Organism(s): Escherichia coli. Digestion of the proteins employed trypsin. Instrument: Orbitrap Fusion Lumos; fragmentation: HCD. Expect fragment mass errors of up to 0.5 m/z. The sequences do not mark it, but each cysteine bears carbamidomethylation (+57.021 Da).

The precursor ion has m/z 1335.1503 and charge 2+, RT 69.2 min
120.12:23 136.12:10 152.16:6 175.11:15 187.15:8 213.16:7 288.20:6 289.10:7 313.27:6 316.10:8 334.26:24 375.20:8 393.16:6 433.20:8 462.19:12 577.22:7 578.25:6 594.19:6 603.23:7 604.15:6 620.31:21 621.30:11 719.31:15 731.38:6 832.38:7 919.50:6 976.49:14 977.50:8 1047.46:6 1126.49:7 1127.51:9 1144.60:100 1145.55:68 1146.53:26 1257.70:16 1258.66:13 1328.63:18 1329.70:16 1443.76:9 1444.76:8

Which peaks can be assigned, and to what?
mz,ion
175.11,y1
288.20,y2
375.20,y3
462.19,y4
620.31,y6
719.31,y7
832.38,y8
919.50,y9
976.49,y10
1047.46,y11
1144.60,y12
1257.70,y13
1328.63,y14
1443.76,y15
187.15,b2
334.26,b3
433.20,b4
603.23,y6-17
1126.49,y12-18
1127.51,y12-17
316.10,b3-18
731.38,b7-17
120.12,imm. F
136.12,imm. Y
621.30,y6 13C
977.50,y10 13C
1145.55,y12 13C
1258.66,y13 13C
1329.70,y14 13C
1444.76,y15 13C

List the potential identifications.
DAFVSNNYDSLDALPAGSIVGTSSLR [almost certain]